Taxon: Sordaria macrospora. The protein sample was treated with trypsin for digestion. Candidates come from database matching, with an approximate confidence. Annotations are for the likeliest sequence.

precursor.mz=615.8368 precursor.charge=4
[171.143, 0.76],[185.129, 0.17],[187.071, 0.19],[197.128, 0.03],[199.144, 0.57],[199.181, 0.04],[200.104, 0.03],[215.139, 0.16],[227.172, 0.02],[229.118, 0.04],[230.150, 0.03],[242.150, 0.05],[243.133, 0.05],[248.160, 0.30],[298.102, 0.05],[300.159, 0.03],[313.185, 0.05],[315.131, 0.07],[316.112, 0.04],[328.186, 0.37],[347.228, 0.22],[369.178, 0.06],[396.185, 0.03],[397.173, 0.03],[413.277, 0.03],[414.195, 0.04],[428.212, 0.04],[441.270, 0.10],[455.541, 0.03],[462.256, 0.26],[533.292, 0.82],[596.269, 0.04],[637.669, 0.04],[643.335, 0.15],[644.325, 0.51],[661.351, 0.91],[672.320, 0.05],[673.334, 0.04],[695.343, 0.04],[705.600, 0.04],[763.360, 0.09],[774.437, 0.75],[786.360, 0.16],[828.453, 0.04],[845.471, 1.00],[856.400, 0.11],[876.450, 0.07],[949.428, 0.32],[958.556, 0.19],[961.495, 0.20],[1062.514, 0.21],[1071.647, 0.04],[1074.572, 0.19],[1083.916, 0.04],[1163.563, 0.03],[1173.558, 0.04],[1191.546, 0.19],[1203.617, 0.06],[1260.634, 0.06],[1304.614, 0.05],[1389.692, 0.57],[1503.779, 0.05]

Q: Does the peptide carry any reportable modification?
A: No modification to report.

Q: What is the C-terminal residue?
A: Lysine (K)

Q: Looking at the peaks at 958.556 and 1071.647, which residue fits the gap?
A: The residue mass of leucine or isoleucine (L/I) is 113.084, which matches the gap of 113.091.

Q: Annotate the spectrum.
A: IA internal 185.129, EG internal 187.071, b(2) 199.144, QA internal 200.104, EI-CO internal 215.139, VE internal 229.118, y(2)-H2O 230.150, LQ internal 242.150, EI internal 243.133, y(2) 248.160, EGE-H2O internal 298.102, ALQ internal 313.185, QAD internal 315.131, EGE internal 316.112, b(3) 328.186, y(3) 347.228, a(4) 413.277, QADV internal 414.195, LQAD internal 428.212, b(4) 441.270, y(4) 462.256, y(5) 533.292, y(6)-H2O 643.335, y(6)-NH3 644.325, y(6) 661.351, b(12)++ 695.343, y(7) 774.437, b(7)-H2O 828.453, y(8) 845.471, y(9) 958.556, b(8) 961.495, y(10) 1071.647, b(9) 1074.572, b(10) 1203.617, b(11) 1260.634, b(12) 1389.692

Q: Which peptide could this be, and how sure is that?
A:
* VVEIYNKDIEGEIIALQADVTK | high

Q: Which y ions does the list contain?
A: y2, y3, y4, y5, y6, y7, y8, y9 and y10.